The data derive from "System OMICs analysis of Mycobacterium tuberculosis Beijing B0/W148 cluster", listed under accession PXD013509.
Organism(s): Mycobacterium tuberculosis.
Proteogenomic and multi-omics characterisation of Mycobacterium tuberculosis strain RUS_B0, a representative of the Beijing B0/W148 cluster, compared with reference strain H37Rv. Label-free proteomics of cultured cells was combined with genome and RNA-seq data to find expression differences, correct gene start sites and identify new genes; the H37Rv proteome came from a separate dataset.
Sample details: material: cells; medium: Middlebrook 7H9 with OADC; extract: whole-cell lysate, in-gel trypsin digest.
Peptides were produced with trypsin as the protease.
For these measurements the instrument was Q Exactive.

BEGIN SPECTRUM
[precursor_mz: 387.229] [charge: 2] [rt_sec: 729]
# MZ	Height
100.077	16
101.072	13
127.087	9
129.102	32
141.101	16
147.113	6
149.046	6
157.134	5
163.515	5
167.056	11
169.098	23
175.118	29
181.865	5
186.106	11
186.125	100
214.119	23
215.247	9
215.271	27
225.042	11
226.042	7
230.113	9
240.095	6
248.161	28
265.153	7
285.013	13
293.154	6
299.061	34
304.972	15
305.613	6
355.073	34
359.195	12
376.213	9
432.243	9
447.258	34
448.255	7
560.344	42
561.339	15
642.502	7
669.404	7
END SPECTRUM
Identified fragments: y1 +K at 147.113, y2 +T at 248.161, y4 +AQ at 447.258, y5 +I at 560.344, b2 +NV at 214.119, y1-H2O at 129.102, y3-NH3 at 359.195, a2 at 186.125, imm Q at 101.072
Rank 1: NVIAQTK, firm, 99%
Mods: none | Calculated mass: 772.4443 Da | Explained intensity: 44% | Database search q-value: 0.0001 | Protein: Probable lipoprotein aminopeptidase LpqL (lpqL, P96264) | Location: 252-258 | Precursor neutral mass: 772.443 Da | Residues the ladder does not order: N1-V2, A4-Q5